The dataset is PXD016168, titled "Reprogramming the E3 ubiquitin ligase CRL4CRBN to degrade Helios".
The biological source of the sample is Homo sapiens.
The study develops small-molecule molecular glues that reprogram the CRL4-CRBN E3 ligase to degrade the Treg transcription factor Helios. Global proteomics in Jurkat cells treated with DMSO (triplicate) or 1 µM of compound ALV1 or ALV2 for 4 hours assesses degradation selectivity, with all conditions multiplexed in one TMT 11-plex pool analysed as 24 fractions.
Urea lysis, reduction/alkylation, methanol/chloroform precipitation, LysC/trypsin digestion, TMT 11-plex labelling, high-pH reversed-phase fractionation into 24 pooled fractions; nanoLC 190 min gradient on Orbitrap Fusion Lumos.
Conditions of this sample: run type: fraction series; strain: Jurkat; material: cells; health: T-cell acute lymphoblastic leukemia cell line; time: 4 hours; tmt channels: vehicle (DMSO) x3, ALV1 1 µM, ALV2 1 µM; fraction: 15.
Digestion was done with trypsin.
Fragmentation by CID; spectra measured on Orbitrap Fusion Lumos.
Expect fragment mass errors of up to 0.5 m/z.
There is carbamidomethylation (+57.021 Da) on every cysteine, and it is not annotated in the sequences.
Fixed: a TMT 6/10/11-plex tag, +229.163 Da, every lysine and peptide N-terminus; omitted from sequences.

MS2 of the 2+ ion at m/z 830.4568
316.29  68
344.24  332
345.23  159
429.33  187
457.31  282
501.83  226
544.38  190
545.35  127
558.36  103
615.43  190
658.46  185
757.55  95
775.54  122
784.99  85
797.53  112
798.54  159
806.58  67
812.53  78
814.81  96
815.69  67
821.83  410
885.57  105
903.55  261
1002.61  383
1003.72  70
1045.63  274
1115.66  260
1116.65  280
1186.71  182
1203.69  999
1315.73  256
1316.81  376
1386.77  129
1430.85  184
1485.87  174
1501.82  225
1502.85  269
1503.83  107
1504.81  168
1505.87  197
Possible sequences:
1. NISACQVIAEAVR | confident, 99%
Modifications: only the fixed ones; Matched intensity: 72%; Bonds covered: 12 of 12; Protein's organism: Homo sapiens; Residues whose order the peaks leave open: none
Peak identities: y5 545.35, y6 658.46, y7 757.55, y8 885.57, y9 1045.63, y10 1116.65, y11 1203.69, y12 1316.81, b1 344.24, b2 457.31, b3 544.38, b4 615.43, b5 775.54, b6 903.55, b7 1002.61, b8 1115.66, b9 1186.71, b10 1315.73, b11 1386.77, b12 1485.87, a1 316.29, a2 429.33, prec-H2O^2 821.83, b7 13C 1003.72